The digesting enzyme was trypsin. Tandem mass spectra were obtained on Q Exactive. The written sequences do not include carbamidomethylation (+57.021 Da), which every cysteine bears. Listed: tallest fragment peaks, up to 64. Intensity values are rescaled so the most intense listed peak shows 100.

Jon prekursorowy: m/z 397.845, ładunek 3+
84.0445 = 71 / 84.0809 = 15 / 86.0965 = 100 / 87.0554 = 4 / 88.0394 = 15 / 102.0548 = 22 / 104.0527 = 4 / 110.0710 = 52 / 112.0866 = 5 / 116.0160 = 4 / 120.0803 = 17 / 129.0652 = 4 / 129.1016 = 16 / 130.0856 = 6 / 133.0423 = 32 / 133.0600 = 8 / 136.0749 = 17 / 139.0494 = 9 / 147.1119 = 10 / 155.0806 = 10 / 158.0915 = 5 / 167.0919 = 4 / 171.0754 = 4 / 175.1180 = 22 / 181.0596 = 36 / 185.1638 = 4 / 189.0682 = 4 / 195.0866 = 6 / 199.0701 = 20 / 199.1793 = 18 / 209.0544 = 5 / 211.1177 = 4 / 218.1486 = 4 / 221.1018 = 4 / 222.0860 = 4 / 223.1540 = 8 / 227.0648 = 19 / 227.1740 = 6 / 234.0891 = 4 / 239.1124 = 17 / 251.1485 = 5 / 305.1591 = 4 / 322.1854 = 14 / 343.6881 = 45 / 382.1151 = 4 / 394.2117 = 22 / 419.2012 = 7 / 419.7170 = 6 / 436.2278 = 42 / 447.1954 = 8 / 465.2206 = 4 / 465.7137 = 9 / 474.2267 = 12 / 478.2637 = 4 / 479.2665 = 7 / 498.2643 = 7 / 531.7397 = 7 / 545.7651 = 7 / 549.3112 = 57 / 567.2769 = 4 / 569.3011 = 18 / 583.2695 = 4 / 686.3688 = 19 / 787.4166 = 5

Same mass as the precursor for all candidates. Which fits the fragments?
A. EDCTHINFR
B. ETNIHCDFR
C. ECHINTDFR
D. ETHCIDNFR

A (EDCTHINFR). b and y ions matched to peaks: 10 for A, 3 for B, 3 for C and 4 for D.

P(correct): 99%
Peak labels:
y1+	175.1180
y2+	322.1854
y3+	436.2278
y4+	549.3112
y5+	686.3688
y5++	343.6881
y6+	787.4166
y6++	394.2117
y7++	474.2267
y8++	531.7397
y1-NH3+	158.0915
y2-NH3+	305.1591
y3-NH3+	419.2012
y7-H2O++	465.2206
y7-NH3++	465.7137
b2-H2O+	227.0648
a1+	102.0548
int TH-CO	211.1177
int TH-H2O	221.1018
int HI-CO	223.1540
int TH	239.1124
int HI	251.1485
Imm-E-H2O	84.0445
Imm-L/I	86.0965
Imm-N	87.0554
Imm-D	88.0394
Imm-H	110.0710
Imm-R-NH3	112.0866
Imm-F	120.0803
Imm-C(cam)	133.0423